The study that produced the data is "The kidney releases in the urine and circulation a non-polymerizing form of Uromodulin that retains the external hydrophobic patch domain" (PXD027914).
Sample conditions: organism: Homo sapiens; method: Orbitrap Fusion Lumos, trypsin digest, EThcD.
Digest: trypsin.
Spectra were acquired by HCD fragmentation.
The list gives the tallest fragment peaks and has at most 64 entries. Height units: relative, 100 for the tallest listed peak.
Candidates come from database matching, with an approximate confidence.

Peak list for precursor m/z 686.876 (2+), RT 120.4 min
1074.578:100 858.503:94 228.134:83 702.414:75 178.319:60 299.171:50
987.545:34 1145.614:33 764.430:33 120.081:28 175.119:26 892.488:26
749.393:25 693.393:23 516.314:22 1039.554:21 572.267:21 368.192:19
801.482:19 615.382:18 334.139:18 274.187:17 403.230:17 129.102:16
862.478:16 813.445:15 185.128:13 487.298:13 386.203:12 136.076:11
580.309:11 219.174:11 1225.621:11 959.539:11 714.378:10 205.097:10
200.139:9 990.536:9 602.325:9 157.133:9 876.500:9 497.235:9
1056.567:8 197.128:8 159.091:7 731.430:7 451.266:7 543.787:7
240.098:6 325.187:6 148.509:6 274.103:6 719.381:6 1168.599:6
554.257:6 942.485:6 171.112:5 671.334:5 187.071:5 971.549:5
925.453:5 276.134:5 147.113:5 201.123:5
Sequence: [+43.0058]-ALASEGVSVIEVR (85%)
Modifications: carbamylation on the N-terminus; Matched intensity: 59%; Measured neutral mass: 1371.737 Da; Order not shown by the fragments: A1-L2
Fragment ions: y_10 at 1074.578 | y_8 at 858.503 | b_2 at 228.134 | y_6 at 702.414 | b_3 at 299.171 | y_9 at 987.545 | y_11 at 1145.614 | y_1 at 175.119 | y_4 at 516.314 | b_6 at 572.267 | b_4-H2O at 368.192 | y_7 at 801.482 | y_5 at 615.382 | y_2 at 274.187 | y_3 at 403.230 | int. LA at 185.128 | b_4 at 386.203 | a_2 at 200.139 | int. LA-CO at 157.133 | b_5-H2O at 497.235 | y_10-H2O at 1056.567 | int. SEG at 274.103 | b_6-H2O at 554.257 | b_7 at 671.334 | int. EG at 187.071